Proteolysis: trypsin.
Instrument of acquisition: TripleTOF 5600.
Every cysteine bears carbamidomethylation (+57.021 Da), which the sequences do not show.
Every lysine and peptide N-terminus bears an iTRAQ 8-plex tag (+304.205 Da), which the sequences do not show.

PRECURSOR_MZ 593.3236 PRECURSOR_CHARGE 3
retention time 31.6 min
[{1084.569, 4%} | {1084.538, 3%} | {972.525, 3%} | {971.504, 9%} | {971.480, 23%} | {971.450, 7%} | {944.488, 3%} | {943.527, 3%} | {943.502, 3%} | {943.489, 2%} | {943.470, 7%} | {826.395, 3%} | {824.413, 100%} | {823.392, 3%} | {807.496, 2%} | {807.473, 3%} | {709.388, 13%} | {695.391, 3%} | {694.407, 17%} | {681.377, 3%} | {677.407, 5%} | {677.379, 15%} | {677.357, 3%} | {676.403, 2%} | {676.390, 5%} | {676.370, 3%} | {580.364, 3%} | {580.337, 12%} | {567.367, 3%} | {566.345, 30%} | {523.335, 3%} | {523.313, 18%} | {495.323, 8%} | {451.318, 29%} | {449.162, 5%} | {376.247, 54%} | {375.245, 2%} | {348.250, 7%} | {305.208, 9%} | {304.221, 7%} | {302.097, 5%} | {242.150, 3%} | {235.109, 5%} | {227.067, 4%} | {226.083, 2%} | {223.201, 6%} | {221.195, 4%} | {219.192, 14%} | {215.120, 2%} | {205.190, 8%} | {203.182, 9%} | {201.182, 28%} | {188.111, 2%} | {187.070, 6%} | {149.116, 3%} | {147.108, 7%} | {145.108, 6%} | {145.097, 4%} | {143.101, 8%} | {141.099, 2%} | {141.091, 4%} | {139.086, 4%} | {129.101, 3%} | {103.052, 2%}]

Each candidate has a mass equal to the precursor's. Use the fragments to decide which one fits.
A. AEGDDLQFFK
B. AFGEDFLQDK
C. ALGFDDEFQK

Answer: B

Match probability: 99%
Labelled peaks: 824.413 = b5 | 376.247 = b1 | 566.345 = y2 | 451.318 = y1 | 971.480 = b6 | 523.313 = b2 | 694.407 = y3 | 677.379 = y3-17 | 709.388 = b4 | 580.337 = b3 | 495.323 = a2 | 348.250 = a1 | 187.070 = GE internal | 676.390 = y3-18 | 302.097 = GED internal | 1084.569 = b7 | 242.150 = LQ internal | 943.489 = a6 | 807.496 = y4